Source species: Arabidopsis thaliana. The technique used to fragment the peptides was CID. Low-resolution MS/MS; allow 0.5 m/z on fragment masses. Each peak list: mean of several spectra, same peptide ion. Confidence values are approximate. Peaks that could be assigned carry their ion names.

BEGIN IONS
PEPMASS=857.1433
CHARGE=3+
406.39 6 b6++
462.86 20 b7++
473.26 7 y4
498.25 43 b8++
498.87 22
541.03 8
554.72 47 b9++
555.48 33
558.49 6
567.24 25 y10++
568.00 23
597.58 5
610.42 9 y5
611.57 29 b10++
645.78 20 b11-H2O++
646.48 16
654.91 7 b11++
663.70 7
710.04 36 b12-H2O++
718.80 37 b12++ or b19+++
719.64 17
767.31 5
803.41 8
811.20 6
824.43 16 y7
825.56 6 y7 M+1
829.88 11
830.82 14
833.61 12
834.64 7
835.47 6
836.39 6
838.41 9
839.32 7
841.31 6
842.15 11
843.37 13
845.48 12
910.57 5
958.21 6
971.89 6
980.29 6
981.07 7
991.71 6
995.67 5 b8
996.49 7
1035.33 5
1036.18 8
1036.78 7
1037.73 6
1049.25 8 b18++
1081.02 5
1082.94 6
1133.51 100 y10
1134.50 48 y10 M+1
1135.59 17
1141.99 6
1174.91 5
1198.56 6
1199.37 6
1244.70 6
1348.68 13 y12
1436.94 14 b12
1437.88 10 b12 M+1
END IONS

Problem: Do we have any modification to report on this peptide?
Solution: Yes. On the peptide: an iTRAQ 8-plex tag on the N-terminus.

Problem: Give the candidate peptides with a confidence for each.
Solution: [+304.2054]-GGGPTHLAILSQPPDTIHGQLR
Reliability: 99%

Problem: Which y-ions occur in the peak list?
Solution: y4, y5, y7, y10 and y12.

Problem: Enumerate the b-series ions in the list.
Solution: b6, b7, b8, b9, b10, b11, b12 and b18.